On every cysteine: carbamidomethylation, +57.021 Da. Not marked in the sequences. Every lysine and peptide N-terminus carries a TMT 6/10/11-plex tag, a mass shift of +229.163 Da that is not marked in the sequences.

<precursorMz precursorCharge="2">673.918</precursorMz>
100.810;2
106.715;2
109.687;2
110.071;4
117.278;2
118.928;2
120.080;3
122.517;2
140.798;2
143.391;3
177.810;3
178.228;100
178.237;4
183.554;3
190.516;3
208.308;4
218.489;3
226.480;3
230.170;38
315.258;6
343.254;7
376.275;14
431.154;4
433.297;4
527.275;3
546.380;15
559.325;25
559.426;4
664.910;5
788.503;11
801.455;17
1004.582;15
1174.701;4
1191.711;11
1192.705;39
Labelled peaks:
376.28 y1+ +K
433.30 y2+ +G
546.38 y3+ +L
788.50 y5+ +LE
1004.58 y7+ +TD
343.25 b1+ +L
559.33 b3+ +TD
801.46 b5+ +LE
315.26 a1+
664.91 precursor-H2O++
230.17 cleaved tag
Best candidate: LTDLELGK
Certainty: 95%
Runners-up: none close
Chemical formula: C55[13C]8H109N11[15N]2O18; Calculated monoisotopic mass: 1345.8223 Da; Matched intensity: 43%; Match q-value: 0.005; Protein: Vacuolar protein sorting-associated protein 54 (Vps54, Q9JMK8); Neutral mass: 1345.821 Da

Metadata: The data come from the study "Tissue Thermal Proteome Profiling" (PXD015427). Sampled organism(s): Rattus norvegicus. Heated tissue or blood lysates processed with modified SP3, trypsin digestion, TMT10 labelling; shotgun LC-MS/MS on Q Exactive and Orbitrap Fusion Lumos. Cleavage enzyme: trypsin. Fragmentation mode: HCD.